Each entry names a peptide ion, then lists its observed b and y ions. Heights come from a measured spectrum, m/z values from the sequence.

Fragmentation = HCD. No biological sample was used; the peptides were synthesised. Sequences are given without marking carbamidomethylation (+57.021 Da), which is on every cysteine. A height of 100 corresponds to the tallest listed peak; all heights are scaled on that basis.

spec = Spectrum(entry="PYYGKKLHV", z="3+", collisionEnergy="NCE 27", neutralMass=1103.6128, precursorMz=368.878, peaks=[(118.09, 24.0, "y1"), (248.67, 4.0, "y4^2"), (255.15, 24.0, "y2"), (261.12, 30.0, "b2"), (341.22, 10.0, "y6^2"), (368.23, 17.0, "y3"), (422.76, 51.0, "y7^2"), (424.19, 4.0, "b3"), (481.21, 4.0, "b4"), (494.27, 26.0, "b8^2"), (496.32, 17.0, "y4"), (504.29, 100.0, "y8^2"), (681.44, 44.0, "y6"), (844.50, 12.0, "y7")])

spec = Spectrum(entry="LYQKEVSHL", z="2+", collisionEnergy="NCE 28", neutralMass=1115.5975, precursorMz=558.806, peaks=[(132.10, 2.0, "y1"), (269.16, 20.0, "y2"), (277.15, 32.0, "b2"), (356.19, 19.0, "y3"), (356.70, 2.0, "y6^2"), (405.21, 15.0, "b3"), (420.73, 25.0, "y7^2"), (455.26, 13.0, "y4"), (493.26, 38.0, "b8^2"), (502.26, 100.0, "y8^2"), (533.31, 2.0, "b4"), (584.30, 28.0, "y5"), (662.35, 8.0, "b5"), (712.40, 58.0, "y6"), (761.42, 11.0, "b6"), (840.46, 55.0, "y7"), (848.45, 16.0, "b7"), (985.51, 3.0, "b8"), (1003.52, 13.0, "y8")])

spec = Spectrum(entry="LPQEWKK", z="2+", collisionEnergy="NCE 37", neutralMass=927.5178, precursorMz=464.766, peaks=[(147.11, 39.0, "y1"), (211.14, 9.0, "b2"), (275.21, 20.0, "y2"), (339.20, 2.0, "b3"), (359.70, 2.0, "y5^2"), (408.22, 100.0, "y6^2"), (461.29, 28.0, "y3"), (468.25, 5.0, "b4"), (590.33, 29.0, "y4"), (654.32, 1.0, "b5"), (718.39, 38.0, "y5"), (815.44, 41.0, "y6")])

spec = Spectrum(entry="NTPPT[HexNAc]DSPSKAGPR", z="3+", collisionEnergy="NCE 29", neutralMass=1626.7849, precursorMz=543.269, peaks=[(216.10, 25.0, "b2"), (329.19, 3.0, "y3"), (356.71, 2.0, "y7^2"), (400.23, 12.0, "y4"), (658.33, 4.0, "y11^2"), (706.85, 100.0, "y12^2"), (712.41, 4.0, "y7"), (799.44, 8.0, "y8"), (914.47, 2.0, "y9")])

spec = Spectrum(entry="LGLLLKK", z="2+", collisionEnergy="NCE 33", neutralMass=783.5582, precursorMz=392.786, peaks=[(147.11, 19.0, "y1"), (171.11, 25.0, "b2"), (251.19, 1.0, "y4^2"), (275.21, 45.0, "y2"), (284.20, 73.0, "b3"), (307.73, 7.0, "y5^2"), (336.24, 6.0, "y6^2"), (388.29, 33.0, "y3"), (397.28, 13.0, "b4"), (501.38, 39.0, "y4"), (614.46, 24.0, "y5"), (671.48, 100.0, "y6")])

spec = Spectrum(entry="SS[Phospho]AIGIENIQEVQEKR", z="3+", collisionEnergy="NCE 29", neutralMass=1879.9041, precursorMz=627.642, peaks=[(175.12, 5.0, "y1"), (255.04, 3.0, "b2"), (303.21, 7.0, "y2"), (326.07, 3.0, "b3"), (330.20, 2.0, "y5^2"), (394.72, 1.0, "y6^2"), (432.26, 3.0, "y3"), (439.16, 1.0, "b4"), (458.75, 3.0, "y7^2"), (515.29, 4.0, "y8^2"), (560.32, 9.0, "y4"), (572.31, 10.0, "y9^2"), (636.83, 26.0, "y10^2"), (659.38, 9.0, "y5"), (693.37, 13.0, "y11^2"), (721.88, 100.0, "y12^2"), (778.43, 30.0, "y13^2"), (788.43, 15.0, "y6"), (813.94, 5.0, "y14^2"), (897.44, 1.0, "y15^2"), (916.48, 21.0, "y7"), (1029.57, 4.0, "y8"), (1143.61, 4.0, "y9"), (1272.65, 2.0, "y10")])

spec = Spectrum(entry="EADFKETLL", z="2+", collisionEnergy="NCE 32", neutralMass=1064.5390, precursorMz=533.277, peaks=[(132.10, 100.0, "y1"), (201.09, 11.0, "b2"), (245.19, 18.0, "y2"), (316.11, 8.0, "b3"), (463.18, 3.0, "b4"), (603.37, 17.0, "y5"), (720.32, 8.0, "b6"), (750.44, 10.0, "y6"), (821.37, 22.0, "b7"), (865.47, 13.0, "y7"), (934.45, 6.0, "b8"), (936.50, 2.0, "y8")])

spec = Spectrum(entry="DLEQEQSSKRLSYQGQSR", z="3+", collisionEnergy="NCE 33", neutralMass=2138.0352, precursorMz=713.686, peaks=[(175.12, 45.7, "y1"), (229.12, 54.3, "b2"), (358.16, 17.3, "b3"), (547.79, 8.6, "y9^2"), (575.29, 7.4, "y5"), (611.84, 8.6, "y10^2"), (655.35, 25.9, "y11^2"), (698.87, 66.7, "y12^2"), (738.35, 7.4, "y6"), (762.90, 91.4, "y13^2"), (827.42, 100.0, "y14^2"), (891.45, 86.4, "y15^2"), (938.47, 24.7, "y8"), (955.97, 86.4, "y16^2")])